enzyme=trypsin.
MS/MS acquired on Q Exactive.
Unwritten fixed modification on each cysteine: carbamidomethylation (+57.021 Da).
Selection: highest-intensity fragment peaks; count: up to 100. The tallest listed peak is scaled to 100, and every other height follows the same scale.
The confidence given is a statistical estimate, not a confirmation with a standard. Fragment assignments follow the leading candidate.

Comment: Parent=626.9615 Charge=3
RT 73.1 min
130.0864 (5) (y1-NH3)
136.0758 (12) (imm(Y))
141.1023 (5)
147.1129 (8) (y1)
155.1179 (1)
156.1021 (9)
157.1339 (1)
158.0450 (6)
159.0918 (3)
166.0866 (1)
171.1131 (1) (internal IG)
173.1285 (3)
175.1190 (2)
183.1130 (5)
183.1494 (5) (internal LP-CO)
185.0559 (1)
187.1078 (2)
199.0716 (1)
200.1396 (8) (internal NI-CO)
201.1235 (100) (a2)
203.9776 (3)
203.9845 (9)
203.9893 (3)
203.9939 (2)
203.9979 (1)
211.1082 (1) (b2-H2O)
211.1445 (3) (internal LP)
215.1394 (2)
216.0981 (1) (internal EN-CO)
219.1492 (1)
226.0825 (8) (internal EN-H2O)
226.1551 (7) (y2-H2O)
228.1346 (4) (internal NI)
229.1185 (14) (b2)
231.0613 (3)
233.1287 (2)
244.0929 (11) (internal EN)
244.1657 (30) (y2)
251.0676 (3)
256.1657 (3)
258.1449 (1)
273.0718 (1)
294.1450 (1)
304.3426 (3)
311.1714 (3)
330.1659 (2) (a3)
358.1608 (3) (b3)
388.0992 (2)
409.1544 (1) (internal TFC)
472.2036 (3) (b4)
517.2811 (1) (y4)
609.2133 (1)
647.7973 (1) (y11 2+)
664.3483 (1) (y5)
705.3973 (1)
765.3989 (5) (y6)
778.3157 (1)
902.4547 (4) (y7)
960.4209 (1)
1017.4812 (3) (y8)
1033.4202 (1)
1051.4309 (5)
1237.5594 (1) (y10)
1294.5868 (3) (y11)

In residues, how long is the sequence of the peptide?
Length: 16 residues.

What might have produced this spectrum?
DIENIGGYDHTFCLPK
Confidence: 0.99
Other contenders: none

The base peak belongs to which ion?
The ion observed at m/z 201.1235 is a2. It represents the first 2 residues (DI), charge 1+, minus CO.

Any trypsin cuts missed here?
The peptide contains none.